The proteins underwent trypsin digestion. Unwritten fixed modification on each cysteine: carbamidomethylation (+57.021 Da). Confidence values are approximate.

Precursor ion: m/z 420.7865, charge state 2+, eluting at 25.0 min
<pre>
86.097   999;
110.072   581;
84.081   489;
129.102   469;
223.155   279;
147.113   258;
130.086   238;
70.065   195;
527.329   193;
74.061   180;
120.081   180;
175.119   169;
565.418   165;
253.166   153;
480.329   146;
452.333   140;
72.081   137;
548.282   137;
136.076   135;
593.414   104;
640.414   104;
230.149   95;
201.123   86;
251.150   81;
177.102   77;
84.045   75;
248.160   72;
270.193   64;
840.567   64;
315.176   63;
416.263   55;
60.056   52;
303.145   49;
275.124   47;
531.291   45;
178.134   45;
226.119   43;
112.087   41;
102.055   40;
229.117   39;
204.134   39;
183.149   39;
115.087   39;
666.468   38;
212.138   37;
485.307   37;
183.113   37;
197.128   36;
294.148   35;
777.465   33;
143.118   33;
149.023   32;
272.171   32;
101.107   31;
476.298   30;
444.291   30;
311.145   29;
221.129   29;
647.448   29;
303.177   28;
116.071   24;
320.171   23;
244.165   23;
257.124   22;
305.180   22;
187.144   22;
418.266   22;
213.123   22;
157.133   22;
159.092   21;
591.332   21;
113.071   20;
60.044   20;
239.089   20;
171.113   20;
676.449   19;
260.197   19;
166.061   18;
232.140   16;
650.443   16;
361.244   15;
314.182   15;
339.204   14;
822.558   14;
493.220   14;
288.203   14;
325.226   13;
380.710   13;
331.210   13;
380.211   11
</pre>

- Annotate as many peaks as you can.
  70.07 imm. P | 74.06 imm. T | 84.08 imm. K-NH3 | 86.10 imm. L/I | 101.11 imm. K | 112.09 imm. R-NH3 | 129.10 y1-H2O | 130.09 y1-NH3 | 147.11 y1 | 230.15 y2-H2O | 248.16 y2 | 253.17 b2-NH3 | 270.19 b2 | 288.20 b5-H2O++ | 361.24 y3 | 452.33 a4 | 480.33 b4 | 565.42 a5 | 593.41 b5 | 676.45 b6-H2O | 840.57 parent

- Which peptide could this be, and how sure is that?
  LRPLLTK (0.95)

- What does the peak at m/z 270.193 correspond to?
  m/z 270.193 represents b2, namely the first 2 residues (LR), charge 1+.

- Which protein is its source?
  Prominin (Prom) protein, putative (A0A5K4EMM8), residues 737 to 743; the same sequence is also encoded elsewhere (other genes: 3).

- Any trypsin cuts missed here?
  Zero missed sites.